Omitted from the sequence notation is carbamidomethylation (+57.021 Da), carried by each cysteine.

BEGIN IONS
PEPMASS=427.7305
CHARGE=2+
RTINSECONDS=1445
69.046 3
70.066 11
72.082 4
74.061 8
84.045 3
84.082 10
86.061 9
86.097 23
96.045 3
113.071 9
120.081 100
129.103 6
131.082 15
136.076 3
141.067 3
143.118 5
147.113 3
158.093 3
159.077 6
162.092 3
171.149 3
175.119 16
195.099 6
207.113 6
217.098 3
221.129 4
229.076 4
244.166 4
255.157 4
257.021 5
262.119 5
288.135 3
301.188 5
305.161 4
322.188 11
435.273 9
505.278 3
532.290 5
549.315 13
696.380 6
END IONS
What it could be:
1. GTFNLFR, very high
PTMs: none; Formula: C40H59N11O10; Theoretical neutral mass: 853.4446 Da; Explained intensity: 66%; Protein match: Putative Surface antigen D15 (NITMOv2_0725, A0A0K2G862); Precursor neutral mass: 853.446 Da
What each peak is: 175.119 [y1]; 322.188 [y2]; 435.273 [y3]; 549.315 [y4]; 696.380 [y5]; 159.077 [b2]; 158.093 [y1-NH3]; 305.161 [y2-NH3]; 532.290 [y4-NH3]; 141.067 [b2-H2O]; 288.135 [b3-H2O]; 131.082 [a2]; 262.119 [internal FN]; 74.061 [immonium T]; 86.097 [immonium L/I]; 120.081 [immonium F]

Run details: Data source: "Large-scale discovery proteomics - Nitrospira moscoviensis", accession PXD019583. Source species: Nitrospira moscoviensis. Experimental condition: strain: M-1; genome: NZ_CP011801.1; material: cells; medium: NOB mineral salts medium with nitrite; setting: membrane bioreactor, steady state; extract: membrane protein fraction (DDM solubilised). Digested with trypsin. Recorded on Q Exactive.